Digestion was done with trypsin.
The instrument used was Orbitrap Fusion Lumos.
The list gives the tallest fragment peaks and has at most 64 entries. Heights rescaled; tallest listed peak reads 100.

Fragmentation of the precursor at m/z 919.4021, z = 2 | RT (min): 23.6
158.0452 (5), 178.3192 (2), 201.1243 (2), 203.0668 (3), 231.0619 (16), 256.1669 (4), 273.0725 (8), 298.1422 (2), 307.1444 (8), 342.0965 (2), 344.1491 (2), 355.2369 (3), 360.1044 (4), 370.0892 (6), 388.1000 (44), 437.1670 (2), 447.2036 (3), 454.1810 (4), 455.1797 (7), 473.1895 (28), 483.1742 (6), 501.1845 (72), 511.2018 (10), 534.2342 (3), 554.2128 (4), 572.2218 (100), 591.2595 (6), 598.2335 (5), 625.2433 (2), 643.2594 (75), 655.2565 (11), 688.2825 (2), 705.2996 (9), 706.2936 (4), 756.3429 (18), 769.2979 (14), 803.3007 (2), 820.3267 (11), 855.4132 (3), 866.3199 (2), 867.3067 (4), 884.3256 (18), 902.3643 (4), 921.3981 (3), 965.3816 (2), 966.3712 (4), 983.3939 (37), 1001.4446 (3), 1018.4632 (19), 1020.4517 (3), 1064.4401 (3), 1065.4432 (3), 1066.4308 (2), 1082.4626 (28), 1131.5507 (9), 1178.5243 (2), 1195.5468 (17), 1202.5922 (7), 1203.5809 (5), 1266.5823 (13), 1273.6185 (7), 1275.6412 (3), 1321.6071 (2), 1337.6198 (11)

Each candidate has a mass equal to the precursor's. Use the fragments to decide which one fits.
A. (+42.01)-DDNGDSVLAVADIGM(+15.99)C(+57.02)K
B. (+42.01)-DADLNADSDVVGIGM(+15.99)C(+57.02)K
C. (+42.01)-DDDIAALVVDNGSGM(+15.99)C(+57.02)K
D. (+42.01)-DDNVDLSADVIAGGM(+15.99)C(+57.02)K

Answer C: (+42.01)-DDDIAALVVDNGSGM(+15.99)C(+57.02)K.

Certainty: 0.99
Assignments: {"307.1444": "y2", "454.1810": "y3", "511.2018": "y4", "598.2335": "y5", "655.2565": "y6", "769.2979": "y7", "884.3256": "y8", "983.3939": "y9", "1082.4626": "y10", "1195.5468": "y11", "1266.5823": "y12", "1337.6198": "y13", "158.0452": "b1", "273.0725": "b2", "388.1000": "b3", "501.1845": "b4", "572.2218": "b5", "643.2594": "b6", "756.3429": "b7", "855.4132": "b8", "447.2036": "y4-64", "534.2342": "y5-64", "591.2595": "y6-64", "705.2996": "y7-64", "820.3267": "y8-64", "866.3199": "y8-18", "867.3067": "y8-17", "965.3816": "y9-18", "966.3712": "y9-17", "1018.4632": "y10-64", "1065.4432": "y10-17", "1131.5507": "y11-64", "1178.5243": "y11-17", "1202.5922": "y12-64", "1273.6185": "y13-64", "370.0892": "b3-18", "483.1742": "b4-18", "554.2128": "b5-18", "625.2433": "b6-18", "360.1044": "a3", "473.1895": "a4", "203.0668": "DD-28 internal", "231.0619": "DD internal", "256.1669": "IAA internal", "344.1491": "DDI internal", "355.2369": "AALV internal"}